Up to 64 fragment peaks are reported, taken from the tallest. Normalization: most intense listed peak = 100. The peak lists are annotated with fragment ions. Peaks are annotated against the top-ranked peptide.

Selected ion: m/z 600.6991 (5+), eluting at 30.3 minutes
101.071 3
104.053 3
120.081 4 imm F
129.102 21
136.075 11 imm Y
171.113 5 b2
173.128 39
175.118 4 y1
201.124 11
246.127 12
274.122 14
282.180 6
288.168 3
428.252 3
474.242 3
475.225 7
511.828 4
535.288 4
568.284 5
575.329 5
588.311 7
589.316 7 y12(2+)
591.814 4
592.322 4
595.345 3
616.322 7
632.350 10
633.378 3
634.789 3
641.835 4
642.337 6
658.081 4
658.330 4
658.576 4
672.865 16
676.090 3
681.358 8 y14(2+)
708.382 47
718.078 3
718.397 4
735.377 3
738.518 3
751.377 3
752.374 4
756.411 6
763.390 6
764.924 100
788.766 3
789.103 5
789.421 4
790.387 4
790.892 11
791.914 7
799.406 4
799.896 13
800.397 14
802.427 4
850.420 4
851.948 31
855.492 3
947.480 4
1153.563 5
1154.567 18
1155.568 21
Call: LGEAPSFGHTIFEHDPSGAAADAYLKAAR
Match probability: 60%
Competing matches: none found
Apparently also in the isolation window: TVEWKPTGFYLNGER, charge 3, m/z 599.64; its peaks: 201.124 b2, 475.225 y4, 588.311 y5, 751.377 y6, 1153.563 y10

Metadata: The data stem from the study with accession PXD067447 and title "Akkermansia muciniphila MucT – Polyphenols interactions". Sample source (organism): Akkermansia muciniphila ATCC BAA-835. The study examines how the gut bacterium Akkermansia muciniphila MucT adapts at the proteome level to dietary proanthocyanidins, with attention to iron acquisition and xenosiderophore uptake. Cultures were grown in basal medium with cranberry PACs, grape skin PACs, urolithin A or a vehicle control, in triplicate, and harvested after 12 and 21 hours. Experimental condition: strain: MucT (ATCC BAA-835); material: cells; medium: basal medium; treatment: vehicle control; time: 12 h. Digestion was done with trypsin. Data were collected with HCD fragmentation on Orbitrap Exploris 480.